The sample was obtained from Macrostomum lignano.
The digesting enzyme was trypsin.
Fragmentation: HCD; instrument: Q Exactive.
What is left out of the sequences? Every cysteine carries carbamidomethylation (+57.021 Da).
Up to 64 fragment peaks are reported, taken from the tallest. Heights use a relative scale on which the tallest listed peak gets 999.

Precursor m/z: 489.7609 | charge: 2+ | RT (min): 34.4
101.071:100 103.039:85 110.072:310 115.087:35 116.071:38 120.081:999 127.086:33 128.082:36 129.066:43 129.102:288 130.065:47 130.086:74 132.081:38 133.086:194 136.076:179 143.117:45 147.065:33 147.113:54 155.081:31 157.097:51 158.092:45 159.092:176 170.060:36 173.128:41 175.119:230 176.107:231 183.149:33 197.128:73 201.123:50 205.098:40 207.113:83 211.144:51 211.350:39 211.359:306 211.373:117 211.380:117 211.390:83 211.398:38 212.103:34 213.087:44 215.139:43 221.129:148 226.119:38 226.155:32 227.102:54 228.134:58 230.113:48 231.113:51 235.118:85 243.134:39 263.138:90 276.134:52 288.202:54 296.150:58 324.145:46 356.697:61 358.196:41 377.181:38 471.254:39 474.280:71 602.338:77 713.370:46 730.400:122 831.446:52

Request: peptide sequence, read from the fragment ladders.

From precursor m/z 489.7609 and charge 2+, the neutral mass comes to 977.507 Da.

y series, read from the C-terminus, beginning at water plus a proton (19.018):
y1 175.119: +156.101 = R
y2 288.202: +113.083 = L/I
y3 474.280: +186.078 = W
y4 602.338: +128.058 = Q
y5 730.400: +128.062 = Q
y6 831.446: +101.046 = T
The last y ion falls 147.07 short of MH+, which corresponds to F

Peptide match FTQQWLR; calc. mass 977.508 Da. Telling L from I takes more than these masses.

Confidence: almost certain
Interpreted peaks:
- immonium Q, 101.071
- immonium F, 120.081
- y1-NH3, 158.092
- immonium W, 159.092
- y1, 175.119
- a2, 221.129
- b2-H2O, 231.113
- y2, 288.202
- b3, 377.181
- y3, 474.280
- y4, 602.338
- y5-NH3, 713.370
- y5, 730.400
- y6, 831.446